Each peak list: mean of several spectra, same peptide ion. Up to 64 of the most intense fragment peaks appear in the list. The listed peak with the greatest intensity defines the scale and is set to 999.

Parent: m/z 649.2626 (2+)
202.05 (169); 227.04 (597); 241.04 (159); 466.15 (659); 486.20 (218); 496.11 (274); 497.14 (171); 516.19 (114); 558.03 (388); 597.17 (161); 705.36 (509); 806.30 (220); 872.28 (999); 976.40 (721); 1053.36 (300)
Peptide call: EDDNGEGDAFTK (60%)
Peaks accounted for:
466.15,y4
227.04,b2-H2O
1053.36,y10
806.30,y8-H2O

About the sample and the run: The sample was obtained from Zea mays. The experiment used HCD for fragmentation. Fragment tolerance: 0.5 m/z.